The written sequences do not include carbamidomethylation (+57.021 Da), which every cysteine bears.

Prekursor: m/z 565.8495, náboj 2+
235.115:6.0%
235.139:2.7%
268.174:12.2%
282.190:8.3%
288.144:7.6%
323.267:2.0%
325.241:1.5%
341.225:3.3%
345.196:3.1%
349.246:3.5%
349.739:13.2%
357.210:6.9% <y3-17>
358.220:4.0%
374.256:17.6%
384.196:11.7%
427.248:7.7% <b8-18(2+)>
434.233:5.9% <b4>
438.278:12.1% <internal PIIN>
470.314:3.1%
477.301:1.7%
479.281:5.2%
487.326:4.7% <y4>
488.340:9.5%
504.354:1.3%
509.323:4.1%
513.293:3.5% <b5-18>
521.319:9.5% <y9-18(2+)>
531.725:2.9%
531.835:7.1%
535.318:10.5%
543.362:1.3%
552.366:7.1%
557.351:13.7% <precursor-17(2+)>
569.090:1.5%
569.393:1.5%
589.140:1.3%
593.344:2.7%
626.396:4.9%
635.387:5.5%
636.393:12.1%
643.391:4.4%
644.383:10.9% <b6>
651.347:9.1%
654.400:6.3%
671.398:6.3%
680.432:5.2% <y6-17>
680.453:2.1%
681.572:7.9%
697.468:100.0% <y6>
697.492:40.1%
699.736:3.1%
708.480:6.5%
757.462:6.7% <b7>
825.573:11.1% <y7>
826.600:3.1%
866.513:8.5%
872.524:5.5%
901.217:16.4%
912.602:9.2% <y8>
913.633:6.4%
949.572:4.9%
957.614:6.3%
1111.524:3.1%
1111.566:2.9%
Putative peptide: AFSKPIINLK
Estimated probability: 90%
Elemental formula: C54H91N13O13 | Calculated monoisotopic mass: 1129.6859 Da | Matched intensity: 39% | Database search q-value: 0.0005

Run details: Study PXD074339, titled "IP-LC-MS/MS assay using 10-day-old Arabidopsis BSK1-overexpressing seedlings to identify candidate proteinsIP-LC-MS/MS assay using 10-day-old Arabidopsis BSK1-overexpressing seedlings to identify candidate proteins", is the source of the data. The sample was taken from Arabidopsis thaliana. Experimental condition: material: seedlings; time: 10 days; extract: anti-GFP immunoprecipitation. Cleavage enzyme: trypsin. Acquisition: CID on timsTOF Pro.